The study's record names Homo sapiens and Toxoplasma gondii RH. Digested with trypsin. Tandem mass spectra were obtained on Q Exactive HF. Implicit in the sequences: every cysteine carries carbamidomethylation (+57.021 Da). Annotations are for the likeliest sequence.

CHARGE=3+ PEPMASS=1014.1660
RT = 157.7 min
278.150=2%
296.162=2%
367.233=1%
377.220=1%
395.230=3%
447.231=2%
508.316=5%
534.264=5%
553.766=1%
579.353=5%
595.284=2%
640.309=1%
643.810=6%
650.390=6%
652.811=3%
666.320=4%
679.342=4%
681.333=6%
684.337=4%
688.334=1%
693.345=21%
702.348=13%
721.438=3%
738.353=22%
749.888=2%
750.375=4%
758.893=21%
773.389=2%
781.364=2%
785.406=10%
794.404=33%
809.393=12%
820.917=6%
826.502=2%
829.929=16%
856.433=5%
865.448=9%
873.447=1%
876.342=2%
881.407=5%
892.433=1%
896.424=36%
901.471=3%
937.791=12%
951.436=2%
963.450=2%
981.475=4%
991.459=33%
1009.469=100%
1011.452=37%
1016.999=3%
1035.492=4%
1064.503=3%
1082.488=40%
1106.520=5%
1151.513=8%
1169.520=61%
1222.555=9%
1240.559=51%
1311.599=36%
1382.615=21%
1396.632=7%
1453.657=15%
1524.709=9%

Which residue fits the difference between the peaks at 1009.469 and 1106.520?
With a residue mass of 97.053, proline (P) matches the gap of 97.051.

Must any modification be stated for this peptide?
No, there is none to report.

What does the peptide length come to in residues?
Length: 33 residues.

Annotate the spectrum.
internal PPT-18 278.150; internal PPT 296.162; internal PPTV 395.230; y5 447.231; internal PPTVL 508.316; y6 534.264; b11^2 553.766; internal PPTVLA 579.353; b6 595.284; b13-18^2 643.810; b13^2 652.811; b7 666.320; y7 681.333; b14-18^2 693.345; b14^2 702.348; y8 738.353; b15-18^2 749.888; b15-17^2 750.375; b15^2 758.893; b16-18^2 785.406; b16^2 794.404; y9 809.393; b17-18^2 820.917; b17^2 829.929; b18-18^2 856.433; b18^2 865.448; b9 881.407; y10 896.424; a10 981.475; b10-18 991.459; b10 1009.469; y11 1011.452; y12 1082.488; b11 1106.520; y13-18 1151.513; y13 1169.520; y14-18 1222.555; y14 1240.559; y15 1311.599; y16 1382.615; y17 1453.657; y18 1524.709

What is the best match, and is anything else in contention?
* DIATGHAQSQPPTVLAAAAASADSAGFSSAGGR, probability 99%

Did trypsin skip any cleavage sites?
No, none.

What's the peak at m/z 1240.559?
Peak at m/z 1240.559, assigned y14: the last 14 residues (ASADSAGFSSAGGR), charge 1+.

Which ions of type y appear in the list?
y5, y6, y7, y8, y9, y10, y11, y12, y13, y14, y15, y16, y17 and y18.

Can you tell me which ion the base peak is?
m/z 1009.469 is identified as b10, representing the first 10 residues (DIATGHAQSQ), charge 1+.